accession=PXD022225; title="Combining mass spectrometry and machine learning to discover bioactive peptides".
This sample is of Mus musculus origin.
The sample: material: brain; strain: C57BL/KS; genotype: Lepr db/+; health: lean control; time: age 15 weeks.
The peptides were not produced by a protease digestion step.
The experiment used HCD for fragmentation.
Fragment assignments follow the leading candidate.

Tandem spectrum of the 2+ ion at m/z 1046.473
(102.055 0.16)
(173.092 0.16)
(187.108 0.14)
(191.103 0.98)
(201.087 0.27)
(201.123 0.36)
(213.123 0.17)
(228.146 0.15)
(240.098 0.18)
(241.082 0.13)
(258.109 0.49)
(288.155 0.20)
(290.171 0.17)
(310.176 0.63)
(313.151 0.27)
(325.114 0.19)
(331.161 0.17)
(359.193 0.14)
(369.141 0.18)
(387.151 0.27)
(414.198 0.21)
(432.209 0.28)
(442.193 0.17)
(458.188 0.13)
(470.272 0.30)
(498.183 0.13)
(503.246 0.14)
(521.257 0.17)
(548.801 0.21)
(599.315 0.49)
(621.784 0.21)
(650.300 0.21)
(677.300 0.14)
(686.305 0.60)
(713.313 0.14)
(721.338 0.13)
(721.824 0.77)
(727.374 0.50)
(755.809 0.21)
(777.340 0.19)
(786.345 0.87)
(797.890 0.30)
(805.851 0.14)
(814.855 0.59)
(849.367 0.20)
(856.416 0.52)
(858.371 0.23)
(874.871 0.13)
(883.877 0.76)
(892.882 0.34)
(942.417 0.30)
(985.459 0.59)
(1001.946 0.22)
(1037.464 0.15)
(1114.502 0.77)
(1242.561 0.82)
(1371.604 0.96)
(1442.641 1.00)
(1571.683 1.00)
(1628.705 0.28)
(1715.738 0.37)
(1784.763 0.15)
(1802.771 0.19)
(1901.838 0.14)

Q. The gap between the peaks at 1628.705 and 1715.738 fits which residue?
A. Difference 87.033, in line with serine (S) (residue mass 87.032).

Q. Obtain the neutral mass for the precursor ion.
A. 2090.931 Da, i.e. (m/z − 1.00728) × 2.

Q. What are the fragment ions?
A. 102.055: imm. E | 173.092: y2-H2O | 187.108: SV internal | 191.103: y2 | 201.087: EA internal | 201.123: VT internal | 228.146: b2 | 240.098: EQ-H2O internal | 258.109: EQ internal | 288.155: SVT internal | 290.171: y3 | 331.161: GSSV internal | 359.193: y4-H2O | 369.141: EQE-H2O internal | 387.151: EQE internal | 458.188: EQEA internal | 470.272: b4 | 503.246: y6-H2O | 521.257: y6 | 599.315: b5 | 621.784: b10++ | 650.300: y7 | 677.300: b11-H2O++ | 686.305: b11++ | 713.313: b12-NH3++ | 721.338: y8 | 721.824: b12++ | 727.374: b6 | 777.340: b13-H2O++ | 786.345: b13++ | 805.851: b14-H2O++ | 814.855: b14++ | 849.367: b15-H2O++ | 856.416: b7 | 858.371: b15++ | 892.882: b16-H2O++ | 942.417: b17-H2O++ | 985.459: b8 | 1001.946: b18++ | 1037.464: prec-H2O++ | 1114.502: b9 | 1242.561: b10 | 1371.604: b11 | 1442.641: b12 | 1571.683: b13 | 1628.705: b14 | 1715.738: b15 | 1784.763: b16-H2O | 1802.771: b16 | 1901.838: b17

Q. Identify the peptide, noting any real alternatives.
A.
1. ARELEQEEEQEAEGSSVTA (0.99)